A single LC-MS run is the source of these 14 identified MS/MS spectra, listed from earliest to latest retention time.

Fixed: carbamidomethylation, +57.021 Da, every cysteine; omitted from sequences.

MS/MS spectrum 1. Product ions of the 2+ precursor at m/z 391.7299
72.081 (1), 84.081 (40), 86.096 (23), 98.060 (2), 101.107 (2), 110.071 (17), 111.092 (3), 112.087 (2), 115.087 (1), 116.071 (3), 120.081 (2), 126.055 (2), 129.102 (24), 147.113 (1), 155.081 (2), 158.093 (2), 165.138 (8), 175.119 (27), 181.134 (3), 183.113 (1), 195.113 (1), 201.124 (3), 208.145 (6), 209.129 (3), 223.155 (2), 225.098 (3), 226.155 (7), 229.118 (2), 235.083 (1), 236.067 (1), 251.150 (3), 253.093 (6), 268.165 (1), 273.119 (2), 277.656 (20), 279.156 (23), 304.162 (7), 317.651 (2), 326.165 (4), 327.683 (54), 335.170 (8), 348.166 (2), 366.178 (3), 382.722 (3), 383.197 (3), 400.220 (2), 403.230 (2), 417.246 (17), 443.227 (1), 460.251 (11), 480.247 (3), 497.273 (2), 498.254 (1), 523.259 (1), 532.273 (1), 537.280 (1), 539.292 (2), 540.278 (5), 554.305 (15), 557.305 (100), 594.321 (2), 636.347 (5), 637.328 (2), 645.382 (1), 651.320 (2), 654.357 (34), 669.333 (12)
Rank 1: KPPGLDR - 0.99
Labelled peaks: 84.081 [imm K-17], 86.096 [imm L/I], 101.107 [a1], 112.087 [imm R-17], 155.081 [internal PG], 158.093 [y1-17], 175.119 [y1], 195.113 [internal PP], 201.124 [internal LD-28], 208.145 [b2-18], 209.129 [b2-17], 226.155 [b2], 229.118 [internal LD], 268.165 [internal PGL], 273.119 [y2-17], 279.156 [y5^2], 327.683 [y6^2], 382.722 [parent-18^2], 403.230 [y3], 443.227 [y4-17], 460.251 [y4], 480.247 [internal PPGLD], 539.292 [y5-18], 540.278 [y5-17], 557.305 [y5], 636.347 [y6-18], 637.328 [y6-17], 654.357 [y6]

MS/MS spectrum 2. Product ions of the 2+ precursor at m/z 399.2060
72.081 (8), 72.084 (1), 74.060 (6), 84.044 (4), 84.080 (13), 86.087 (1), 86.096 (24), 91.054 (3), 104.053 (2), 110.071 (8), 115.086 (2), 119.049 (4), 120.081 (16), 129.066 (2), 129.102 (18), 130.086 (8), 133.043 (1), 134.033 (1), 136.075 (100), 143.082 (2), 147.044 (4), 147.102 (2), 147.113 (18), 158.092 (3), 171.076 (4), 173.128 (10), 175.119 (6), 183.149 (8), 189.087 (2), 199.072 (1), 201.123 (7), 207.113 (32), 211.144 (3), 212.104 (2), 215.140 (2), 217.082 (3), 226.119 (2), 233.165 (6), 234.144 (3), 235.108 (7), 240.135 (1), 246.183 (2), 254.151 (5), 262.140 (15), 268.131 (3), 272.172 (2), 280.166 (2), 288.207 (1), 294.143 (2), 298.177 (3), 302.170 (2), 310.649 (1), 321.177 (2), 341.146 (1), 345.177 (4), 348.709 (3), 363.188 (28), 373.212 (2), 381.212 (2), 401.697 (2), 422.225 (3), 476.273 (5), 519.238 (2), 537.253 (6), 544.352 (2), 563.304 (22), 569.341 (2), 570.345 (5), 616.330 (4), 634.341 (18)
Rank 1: YASITDK - 0.99
Labelled peaks: 74.060 [imm T], 84.080 [imm K-17], 86.096 [imm L/I], 129.102 [y1-18], 130.086 [y1-17], 136.075 [imm Y], 147.113 [y1], 173.128 [internal SI-28], 189.087 [internal TD-28], 199.072 [internal TD-18], 201.123 [internal SI], 207.113 [a2], 215.140 [internal IT], 217.082 [internal TD], 235.108 [b2], 262.140 [y2], 294.143 [a3], 302.170 [internal SIT], 345.177 [y3-18], 363.188 [y3], 476.273 [y4], 563.304 [y5], 616.330 [y6-18], 634.341 [y6]

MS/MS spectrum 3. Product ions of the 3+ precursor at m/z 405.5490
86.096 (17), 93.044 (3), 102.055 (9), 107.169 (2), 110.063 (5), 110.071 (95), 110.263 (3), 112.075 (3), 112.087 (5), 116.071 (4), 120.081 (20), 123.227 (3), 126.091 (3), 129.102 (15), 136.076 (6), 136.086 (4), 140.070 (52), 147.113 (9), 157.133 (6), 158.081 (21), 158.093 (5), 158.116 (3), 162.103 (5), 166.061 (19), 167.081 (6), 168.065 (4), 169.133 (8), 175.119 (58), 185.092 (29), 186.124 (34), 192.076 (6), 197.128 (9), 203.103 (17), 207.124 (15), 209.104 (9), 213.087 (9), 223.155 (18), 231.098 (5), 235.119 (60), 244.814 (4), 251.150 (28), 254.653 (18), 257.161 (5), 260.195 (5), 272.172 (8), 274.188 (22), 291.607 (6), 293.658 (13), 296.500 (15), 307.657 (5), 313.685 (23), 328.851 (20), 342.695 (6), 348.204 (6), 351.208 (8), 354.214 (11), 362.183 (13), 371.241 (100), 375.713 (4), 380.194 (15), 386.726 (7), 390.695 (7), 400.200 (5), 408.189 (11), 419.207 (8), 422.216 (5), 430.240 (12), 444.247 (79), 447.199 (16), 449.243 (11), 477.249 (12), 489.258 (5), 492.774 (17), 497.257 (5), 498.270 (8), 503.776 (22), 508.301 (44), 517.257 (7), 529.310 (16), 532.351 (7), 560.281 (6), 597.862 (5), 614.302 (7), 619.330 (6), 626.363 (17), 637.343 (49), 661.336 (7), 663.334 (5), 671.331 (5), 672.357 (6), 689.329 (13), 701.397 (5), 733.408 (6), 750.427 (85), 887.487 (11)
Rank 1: ETPHLEHPVR - 0.99
Labelled peaks: 86.096 [imm L/I], 102.055 [a1], 110.071 [imm H], 112.087 [imm R-17], 158.093 [y1-17], 169.133 [internal PV-28], 175.119 [y1], 186.124 [y3^2], 197.128 [internal PV], 203.103 [a2], 207.124 [internal PH-28], 213.087 [b2-18], 223.155 [internal HL-28], 231.098 [b2], 235.119 [internal PH], 251.150 [internal HL], 254.653 [y4^2], 257.161 [y2-17], 274.188 [y2], 296.500 [y7^3], 328.851 [y8^3], 348.204 [internal PHL], 354.214 [y3-17], 362.183 [internal HLE-18], 371.241 [y3], 380.194 [internal HLE], 444.247 [y7^2], 447.199 [b4-18], 477.249 [internal PHLE], 492.774 [y8^2], 508.301 [y4], 517.257 [internal HLEH], 560.281 [b5-18], 614.302 [internal PHLEH], 619.330 [y5-18], 637.343 [y5], 689.329 [b6-18], 733.408 [y6-17], 750.427 [y6], 887.487 [y7]

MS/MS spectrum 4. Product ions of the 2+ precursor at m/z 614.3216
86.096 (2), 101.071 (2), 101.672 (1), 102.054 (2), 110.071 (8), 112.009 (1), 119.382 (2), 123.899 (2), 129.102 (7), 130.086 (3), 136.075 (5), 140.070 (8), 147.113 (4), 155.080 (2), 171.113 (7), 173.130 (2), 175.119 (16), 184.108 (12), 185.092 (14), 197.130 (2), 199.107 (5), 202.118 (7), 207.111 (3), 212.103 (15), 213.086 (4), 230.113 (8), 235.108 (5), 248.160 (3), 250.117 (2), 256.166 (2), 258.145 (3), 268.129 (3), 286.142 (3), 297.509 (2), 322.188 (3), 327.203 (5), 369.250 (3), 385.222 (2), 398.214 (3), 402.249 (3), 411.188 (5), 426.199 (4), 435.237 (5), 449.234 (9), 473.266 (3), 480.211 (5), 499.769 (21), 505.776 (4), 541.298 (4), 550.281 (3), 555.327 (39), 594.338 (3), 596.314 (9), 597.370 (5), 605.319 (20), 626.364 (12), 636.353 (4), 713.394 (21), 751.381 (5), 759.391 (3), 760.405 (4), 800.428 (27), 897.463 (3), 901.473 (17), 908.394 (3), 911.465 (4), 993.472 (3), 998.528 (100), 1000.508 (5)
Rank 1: QTPTSSAPSPVR - 0.99
Labelled peaks: 101.071 [a1], 171.113 [internal TP-28], 175.119 [y1], 185.092 [internal PS], 197.130 [internal PV], 199.107 [internal TP], 202.118 [a2], 212.103 [b2-18], 213.086 [b2-17], 230.113 [b2], 268.129 [internal PTS-18], 286.142 [internal PTS], 411.188 [b4-17], 499.769 [y10^2], 555.327 [y5], 605.319 [parent-18^2], 626.364 [y6], 713.394 [y7], 800.428 [y8], 901.473 [y9], 998.528 [y10]

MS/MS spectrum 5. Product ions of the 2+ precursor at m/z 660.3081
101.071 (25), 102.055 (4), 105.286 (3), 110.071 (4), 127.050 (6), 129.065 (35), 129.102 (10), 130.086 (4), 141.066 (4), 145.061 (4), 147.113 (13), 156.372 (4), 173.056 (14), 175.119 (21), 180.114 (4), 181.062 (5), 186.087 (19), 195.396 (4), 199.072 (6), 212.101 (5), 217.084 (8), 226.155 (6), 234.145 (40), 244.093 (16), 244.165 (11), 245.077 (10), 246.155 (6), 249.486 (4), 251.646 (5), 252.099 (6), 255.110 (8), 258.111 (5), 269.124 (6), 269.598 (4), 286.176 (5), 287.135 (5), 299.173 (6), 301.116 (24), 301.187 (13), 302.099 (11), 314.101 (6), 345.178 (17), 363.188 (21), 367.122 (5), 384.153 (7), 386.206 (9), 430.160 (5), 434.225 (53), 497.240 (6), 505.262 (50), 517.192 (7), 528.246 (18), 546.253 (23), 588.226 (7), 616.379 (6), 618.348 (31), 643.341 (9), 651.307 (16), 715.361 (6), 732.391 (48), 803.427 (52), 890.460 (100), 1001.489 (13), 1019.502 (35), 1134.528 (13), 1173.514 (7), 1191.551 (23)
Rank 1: GAGDESANLAAESK - 0.99
Labelled peaks: 101.071 [a2], 102.055 [imm E], 129.065 [b2], 129.102 [y1-18], 130.086 [y1-17], 145.061 [internal GD-28], 147.113 [y1], 173.056 [internal GD], 186.087 [b3], 199.072 [internal ES-18], 217.084 [internal ES], 234.145 [y2], 244.093 [internal AGD], 245.077 [internal DE], 299.173 [internal ANL], 301.116 [b4], 302.099 [internal GDE], 345.178 [y3-18], 363.188 [y3], 386.206 [internal SANL], 430.160 [b5], 434.225 [y4], 505.262 [y5], 517.192 [b6], 588.226 [b7], 618.348 [y6], 651.307 [parent-18^2], 715.361 [y7-17], 732.391 [y7], 803.427 [y8], 890.460 [y9], 1001.489 [y10-18], 1019.502 [y10], 1134.528 [y11], 1173.514 [b13], 1191.551 [y12]

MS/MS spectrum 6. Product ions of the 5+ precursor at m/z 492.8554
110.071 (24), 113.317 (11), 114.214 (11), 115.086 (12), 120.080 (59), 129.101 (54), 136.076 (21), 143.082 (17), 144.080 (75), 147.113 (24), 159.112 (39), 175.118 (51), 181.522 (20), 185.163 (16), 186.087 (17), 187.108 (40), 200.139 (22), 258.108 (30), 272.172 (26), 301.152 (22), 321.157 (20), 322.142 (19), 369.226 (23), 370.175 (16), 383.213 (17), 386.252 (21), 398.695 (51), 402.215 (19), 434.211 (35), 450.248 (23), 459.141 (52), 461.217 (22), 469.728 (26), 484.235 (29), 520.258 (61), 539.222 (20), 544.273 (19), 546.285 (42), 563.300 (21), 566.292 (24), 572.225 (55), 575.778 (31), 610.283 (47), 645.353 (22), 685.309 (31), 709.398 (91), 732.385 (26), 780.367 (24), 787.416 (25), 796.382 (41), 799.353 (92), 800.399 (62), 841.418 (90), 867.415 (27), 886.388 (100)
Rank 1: KGAELPHKPSFTQTAASVCM[Oxidation]KR - 0.90
Labelled peaks: 110.071 [imm H], 120.080 [b3-18^2], 175.118 [y1], 258.108 [internal GAE], 301.152 [internal QTA], 386.252 [y3-64], 398.695 [y6^2], 402.215 [y7-64^2], 434.211 [y7^2], 450.248 [y3], 461.217 [y8-17^2], 469.728 [y8^2], 520.258 [y9^2], 546.285 [y4-64], 575.778 [y10-17^2], 610.283 [y4], 645.353 [y5-64], 732.385 [y6-64], 796.382 [y6], 800.399 [y14^2], 867.415 [y7]

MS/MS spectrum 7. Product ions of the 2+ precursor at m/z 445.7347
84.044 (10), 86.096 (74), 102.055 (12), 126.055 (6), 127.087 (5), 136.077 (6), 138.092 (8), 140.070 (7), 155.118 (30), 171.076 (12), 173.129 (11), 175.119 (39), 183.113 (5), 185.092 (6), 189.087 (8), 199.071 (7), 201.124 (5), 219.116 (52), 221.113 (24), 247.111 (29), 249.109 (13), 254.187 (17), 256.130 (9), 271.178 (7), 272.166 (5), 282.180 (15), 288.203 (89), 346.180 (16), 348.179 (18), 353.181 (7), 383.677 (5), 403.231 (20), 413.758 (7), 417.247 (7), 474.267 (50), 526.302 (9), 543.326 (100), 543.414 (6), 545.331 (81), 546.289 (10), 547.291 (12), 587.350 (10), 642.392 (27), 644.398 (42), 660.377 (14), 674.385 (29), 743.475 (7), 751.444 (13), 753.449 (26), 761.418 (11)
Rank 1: ESSLADLR - 0.99
Labelled peaks: 84.044 [imm E-18], 86.096 [imm L/I], 102.055 [a1], 175.119 [y1], 189.087 [a2], 199.071 [b2-18], 271.178 [y2-17], 288.203 [y2], 403.231 [y3], 474.267 [y4], 587.350 [y5], 674.385 [y6], 761.418 [y7]

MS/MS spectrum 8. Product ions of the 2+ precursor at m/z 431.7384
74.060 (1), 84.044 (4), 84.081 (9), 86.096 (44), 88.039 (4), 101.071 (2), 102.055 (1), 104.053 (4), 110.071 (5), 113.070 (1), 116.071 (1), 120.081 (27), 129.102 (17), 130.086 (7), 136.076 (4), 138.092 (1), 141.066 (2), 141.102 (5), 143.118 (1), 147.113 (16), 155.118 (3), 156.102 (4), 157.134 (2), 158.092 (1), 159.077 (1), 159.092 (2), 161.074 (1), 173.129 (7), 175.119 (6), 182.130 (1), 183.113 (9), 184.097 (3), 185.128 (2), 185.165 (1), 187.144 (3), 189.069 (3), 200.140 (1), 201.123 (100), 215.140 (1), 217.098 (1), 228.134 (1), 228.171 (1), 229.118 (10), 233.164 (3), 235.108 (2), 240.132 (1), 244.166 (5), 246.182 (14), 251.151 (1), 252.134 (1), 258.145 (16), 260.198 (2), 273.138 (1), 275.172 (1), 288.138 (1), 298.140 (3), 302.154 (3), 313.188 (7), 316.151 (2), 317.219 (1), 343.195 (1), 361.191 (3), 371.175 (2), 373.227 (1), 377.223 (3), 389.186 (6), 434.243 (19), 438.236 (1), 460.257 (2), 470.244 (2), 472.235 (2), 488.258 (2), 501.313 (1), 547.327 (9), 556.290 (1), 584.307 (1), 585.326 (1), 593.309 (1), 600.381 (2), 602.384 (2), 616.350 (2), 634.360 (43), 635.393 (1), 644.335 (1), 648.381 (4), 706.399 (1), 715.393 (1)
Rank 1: DLSLGMVK - 0.99
Labelled peaks: 84.081 [imm K-17], 86.096 [imm L/I], 88.039 [a1], 104.053 [imm M], 129.102 [y1-18], 130.086 [y1-17], 147.113 [y1], 161.074 [internal GM-28], 189.069 [internal GM], 201.123 [a2], 228.171 [y2-18], 229.118 [b2], 246.182 [y2], 258.145 [internal SLG], 288.138 [internal GMV], 298.140 [b3-18], 302.154 [internal LGM], 316.151 [b3], 377.223 [y3], 389.186 [internal SLGM], 434.243 [y4], 547.327 [y5], 616.350 [y6-18], 634.360 [y6]

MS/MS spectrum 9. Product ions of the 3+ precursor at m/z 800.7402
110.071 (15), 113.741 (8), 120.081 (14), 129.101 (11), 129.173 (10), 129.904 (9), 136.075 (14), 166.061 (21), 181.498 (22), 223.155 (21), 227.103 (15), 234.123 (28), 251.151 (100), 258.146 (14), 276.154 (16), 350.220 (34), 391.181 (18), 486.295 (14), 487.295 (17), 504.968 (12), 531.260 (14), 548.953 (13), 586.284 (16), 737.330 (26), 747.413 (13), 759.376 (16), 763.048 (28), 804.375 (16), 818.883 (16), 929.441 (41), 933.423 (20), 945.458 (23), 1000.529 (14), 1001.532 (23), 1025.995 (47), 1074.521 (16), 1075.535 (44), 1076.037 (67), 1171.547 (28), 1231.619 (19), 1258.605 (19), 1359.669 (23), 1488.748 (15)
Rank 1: LHVGSASLFEGAGLKEGNELDEK - 0.90
Labelled peaks: 110.071 [imm H], 120.081 [imm F], 129.101 [y1-18], 223.155 [a2], 251.151 [b2], 258.146 [y2-18], 276.154 [y2], 350.220 [b3], 391.181 [y3], 531.260 [y9^2], 747.413 [b8-18], 763.048 [y22^3], 804.375 [y7], 933.423 [y8], 945.458 [y18-17^2], 1025.995 [y20^2], 1075.535 [y21^2], 1076.037 [y21^2+i], 1231.619 [y11], 1359.669 [y13]

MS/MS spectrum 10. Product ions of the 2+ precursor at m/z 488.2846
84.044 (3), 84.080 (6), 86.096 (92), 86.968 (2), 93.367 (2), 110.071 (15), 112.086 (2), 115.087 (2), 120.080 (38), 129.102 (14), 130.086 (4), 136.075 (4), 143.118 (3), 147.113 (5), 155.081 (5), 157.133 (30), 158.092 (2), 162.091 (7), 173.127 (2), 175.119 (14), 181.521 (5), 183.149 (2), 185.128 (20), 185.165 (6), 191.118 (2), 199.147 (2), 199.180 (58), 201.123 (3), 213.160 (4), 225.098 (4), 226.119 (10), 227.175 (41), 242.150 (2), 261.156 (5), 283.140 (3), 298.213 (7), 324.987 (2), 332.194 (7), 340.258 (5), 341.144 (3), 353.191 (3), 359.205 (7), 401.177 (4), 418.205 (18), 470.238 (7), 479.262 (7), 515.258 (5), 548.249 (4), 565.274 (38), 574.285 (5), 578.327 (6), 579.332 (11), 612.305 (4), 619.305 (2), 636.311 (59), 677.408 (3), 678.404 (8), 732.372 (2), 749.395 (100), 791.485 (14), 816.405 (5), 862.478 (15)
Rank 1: LLLAFGGER - 0.99
Labelled peaks: 84.044 [imm E-18], 86.096 [imm L/I], 112.086 [imm R-17], 120.080 [imm F], 157.133 [internal LA-28], 158.092 [y1-17], 175.119 [y1], 185.128 [internal LA], 199.180 [a2], 227.175 [b2], 283.140 [y5^2], 298.213 [internal LLA], 332.194 [internal LAF], 340.258 [b3], 401.177 [y4-17], 418.205 [y4], 548.249 [y5-17], 565.274 [y5], 636.311 [y6], 732.372 [y7-17], 749.395 [y7], 862.478 [y8]

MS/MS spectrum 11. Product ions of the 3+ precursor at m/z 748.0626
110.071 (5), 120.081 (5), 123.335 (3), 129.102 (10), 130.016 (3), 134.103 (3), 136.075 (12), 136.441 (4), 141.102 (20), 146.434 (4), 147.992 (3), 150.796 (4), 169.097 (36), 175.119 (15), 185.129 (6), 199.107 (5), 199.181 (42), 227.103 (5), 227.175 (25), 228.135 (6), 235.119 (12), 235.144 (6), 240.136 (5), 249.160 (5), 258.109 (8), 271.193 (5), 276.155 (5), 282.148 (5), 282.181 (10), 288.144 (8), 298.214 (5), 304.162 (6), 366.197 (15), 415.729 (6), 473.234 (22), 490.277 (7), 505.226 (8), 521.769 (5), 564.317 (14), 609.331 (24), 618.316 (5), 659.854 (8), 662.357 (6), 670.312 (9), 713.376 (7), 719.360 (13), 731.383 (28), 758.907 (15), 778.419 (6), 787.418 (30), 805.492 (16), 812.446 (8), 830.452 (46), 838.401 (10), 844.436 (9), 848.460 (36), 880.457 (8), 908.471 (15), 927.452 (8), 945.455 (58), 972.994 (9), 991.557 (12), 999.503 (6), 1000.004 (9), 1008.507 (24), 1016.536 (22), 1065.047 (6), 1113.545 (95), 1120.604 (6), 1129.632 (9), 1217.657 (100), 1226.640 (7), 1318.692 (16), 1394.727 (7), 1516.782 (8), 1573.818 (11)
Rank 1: HPAIATASVPALPAPETLNDEK - 0.99
Labelled peaks: 110.071 [imm H], 129.102 [y1-18], 235.119 [b2], 276.155 [y2], 282.181 [internal PAI], 288.144 [b3-18], 366.197 [b8-18^2], 415.729 [b9-18^2], 473.234 [y8^2], 490.277 [b5], 505.226 [y4], 618.316 [y5], 662.357 [b7], 719.360 [y6], 731.383 [b8-18], 830.452 [b9-18], 848.460 [b9], 927.452 [y8-18], 945.455 [y8], 1016.536 [b11], 1113.545 [y10], 1129.632 [b12], 1226.640 [y11], 1394.727 [y13]

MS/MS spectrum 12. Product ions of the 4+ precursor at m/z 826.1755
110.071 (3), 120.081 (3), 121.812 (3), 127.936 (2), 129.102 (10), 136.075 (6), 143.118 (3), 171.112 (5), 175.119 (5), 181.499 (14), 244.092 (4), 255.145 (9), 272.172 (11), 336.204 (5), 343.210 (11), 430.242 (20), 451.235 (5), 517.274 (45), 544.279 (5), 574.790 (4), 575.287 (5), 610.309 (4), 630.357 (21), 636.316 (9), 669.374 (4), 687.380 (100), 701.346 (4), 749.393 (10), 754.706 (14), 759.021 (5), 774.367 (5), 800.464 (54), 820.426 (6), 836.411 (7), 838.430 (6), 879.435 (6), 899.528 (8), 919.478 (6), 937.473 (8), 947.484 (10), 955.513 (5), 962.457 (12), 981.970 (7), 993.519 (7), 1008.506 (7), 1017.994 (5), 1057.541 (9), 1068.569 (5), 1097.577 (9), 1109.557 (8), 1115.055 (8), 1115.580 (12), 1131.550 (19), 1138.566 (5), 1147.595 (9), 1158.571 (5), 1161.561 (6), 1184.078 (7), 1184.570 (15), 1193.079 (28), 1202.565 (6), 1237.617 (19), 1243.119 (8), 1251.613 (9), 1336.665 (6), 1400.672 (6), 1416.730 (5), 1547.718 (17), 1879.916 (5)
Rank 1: VVHGNELSTATGAYM[Oxidation]PLKVEDSSVLGLSSAPR - 0.99
Labelled peaks: 110.071 [imm H], 136.075 [imm Y], 143.118 [internal LG-28], 171.112 [internal LG], 175.119 [y1], 244.092 [internal NE], 255.145 [y2-17], 272.172 [y2], 336.204 [b3], 343.210 [y3], 430.242 [y4], 517.274 [y5], 574.790 [b12-18^2], 575.287 [b12-17^2], 610.309 [b13-18^2], 630.357 [y6], 636.316 [b6], 669.374 [y7-18], 687.380 [y7], 749.393 [b7], 774.367 [b15^2], 800.464 [y8], 879.435 [b17^2], 899.528 [y9], 919.478 [b9-18], 937.473 [b9], 1008.506 [b10], 1057.541 [b20^2], 1068.569 [y20^2], 1109.557 [b11], 1115.055 [b21^2], 1138.566 [y22-18^2], 1147.595 [y22^2], 1158.571 [b22^2], 1193.079 [b23-18^2], 1237.617 [b13], 1243.119 [b24-17^2], 1251.613 [b24^2], 1336.665 [b26^2], 1400.672 [b14], 1416.730 [y14], 1547.718 [b15]

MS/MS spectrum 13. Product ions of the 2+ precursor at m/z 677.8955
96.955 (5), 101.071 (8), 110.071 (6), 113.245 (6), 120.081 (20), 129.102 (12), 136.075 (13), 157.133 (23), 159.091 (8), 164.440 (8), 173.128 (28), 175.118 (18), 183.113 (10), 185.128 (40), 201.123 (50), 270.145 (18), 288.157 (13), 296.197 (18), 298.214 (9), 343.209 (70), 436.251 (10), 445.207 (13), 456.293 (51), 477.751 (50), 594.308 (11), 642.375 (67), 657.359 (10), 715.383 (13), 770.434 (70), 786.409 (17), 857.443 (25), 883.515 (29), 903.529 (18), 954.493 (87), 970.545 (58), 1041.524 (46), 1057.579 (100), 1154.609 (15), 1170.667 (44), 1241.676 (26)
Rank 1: LALSSLQWLPAR - 0.99
Labelled peaks: 101.071 [imm Q], 157.133 [a2], 159.091 [imm W], 173.128 [internal LS-28], 175.118 [y1], 183.113 [internal LS-18], 185.128 [b2], 201.123 [internal LS], 270.145 [internal LSS-18], 288.157 [internal LSS], 298.214 [b3], 343.209 [y3], 456.293 [y4], 642.375 [y5], 770.434 [y6], 883.515 [y7], 970.545 [y8], 1057.579 [y9], 1170.667 [y10], 1241.676 [y11]

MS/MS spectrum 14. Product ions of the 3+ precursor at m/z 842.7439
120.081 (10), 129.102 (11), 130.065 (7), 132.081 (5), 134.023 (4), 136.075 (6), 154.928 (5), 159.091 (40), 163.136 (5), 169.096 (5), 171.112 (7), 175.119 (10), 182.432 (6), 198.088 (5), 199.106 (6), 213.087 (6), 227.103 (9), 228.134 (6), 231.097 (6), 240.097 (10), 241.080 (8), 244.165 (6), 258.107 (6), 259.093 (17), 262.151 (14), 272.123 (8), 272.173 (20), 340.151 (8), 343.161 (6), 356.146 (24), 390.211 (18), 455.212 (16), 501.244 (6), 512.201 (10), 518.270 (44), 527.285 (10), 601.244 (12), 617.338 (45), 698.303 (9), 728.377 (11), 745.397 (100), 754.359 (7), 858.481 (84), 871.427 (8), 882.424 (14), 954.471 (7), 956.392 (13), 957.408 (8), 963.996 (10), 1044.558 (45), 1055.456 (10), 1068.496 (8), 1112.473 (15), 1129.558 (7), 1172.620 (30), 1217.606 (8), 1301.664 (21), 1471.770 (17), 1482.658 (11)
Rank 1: EEVGDAPEEVGLEQWIQVQQSR - 0.99
Labelled peaks: 159.091 [imm W], 169.096 [internal AP], 171.112 [internal GL], 175.119 [y1], 199.106 [internal PE-28], 227.103 [internal PE], 228.134 [internal QV], 231.097 [a2], 240.097 [internal EQ-18], 241.080 [b2-18], 258.107 [internal EQ], 259.093 [b2], 262.151 [y2], 272.123 [internal VGD], 340.151 [b3-18], 343.161 [internal VGDA], 356.146 [internal PEE], 390.211 [y3], 455.212 [internal PEEV], 501.244 [y4-17], 512.201 [b5-18], 518.270 [y4], 601.244 [b6], 617.338 [y5], 698.303 [b7], 728.377 [y6-17], 745.397 [y6], 858.481 [y7], 956.392 [b9], 1044.558 [y8], 1055.456 [b10], 1112.473 [b11], 1172.620 [y9], 1301.664 [y10], 1471.770 [y12], 1482.658 [b14]

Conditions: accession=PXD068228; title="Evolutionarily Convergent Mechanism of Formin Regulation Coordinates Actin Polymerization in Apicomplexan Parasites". In terms of species, the sample is from Toxoplasma gondii ME49. Conditions of this sample: strain: ME49; extract: in-gel tryptic digest. Proteins were subjected to digestion with trypsin. The spectra were recorded on Orbitrap Eclipse.